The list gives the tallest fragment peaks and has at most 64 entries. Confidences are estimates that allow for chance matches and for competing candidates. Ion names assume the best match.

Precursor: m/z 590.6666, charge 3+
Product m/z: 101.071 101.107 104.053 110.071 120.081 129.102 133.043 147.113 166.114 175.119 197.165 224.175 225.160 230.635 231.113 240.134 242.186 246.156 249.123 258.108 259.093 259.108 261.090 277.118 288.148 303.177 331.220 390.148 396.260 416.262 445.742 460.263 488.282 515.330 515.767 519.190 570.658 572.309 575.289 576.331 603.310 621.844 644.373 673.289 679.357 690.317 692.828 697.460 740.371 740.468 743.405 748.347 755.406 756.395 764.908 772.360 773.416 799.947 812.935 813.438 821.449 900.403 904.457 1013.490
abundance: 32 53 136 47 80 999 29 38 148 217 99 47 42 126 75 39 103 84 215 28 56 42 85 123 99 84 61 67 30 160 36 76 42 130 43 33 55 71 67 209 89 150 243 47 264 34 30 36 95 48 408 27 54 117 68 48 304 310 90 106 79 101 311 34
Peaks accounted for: 175.119 -> y1, 331.220 -> y2, 166.114 -> y2++, 460.263 -> y3, 230.635 -> y3++, 575.289 -> y4, 288.148 -> y4++, 690.317 -> y5, 515.767 -> y8++, 572.309 -> y9++, 621.844 -> y10++, 679.357 -> y11++, 764.908 -> y12++, 821.449 -> y13++, 242.186 -> b2, 740.468 -> b6, 673.289 -> y5-NH3, 772.360 -> y6-NH3, 756.395 -> y12-NH3++, 812.935 -> y13-NH3++, 224.175 -> b2-H2O, 225.160 -> b2-NH3, 396.260 -> b3-NH3, 101.107 -> a1, 101.071 -> immonium Q, 813.438 -> y13-NH3++ M+1
Potential peptides:
1) KLK[Carbamyl]DVLLQVDDERR: 0.80
2) [Carbamyl]-KLKDVLLQVDDERR: 0.20
Taxon: Homo sapiens
Precursor neutral mass: 1768.978 Da

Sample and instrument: This sample is of Homo sapiens origin. Experimental condition: clinical group: histologically normal; time: adult; material: platelets; extract: SDS-PAGE gel protein fractionation; method: gel fractionation, LTQ Orbitrap Velos; fraction: 37. Proteins were subjected to digestion with trypsin. Peptides were fragmented with HCD.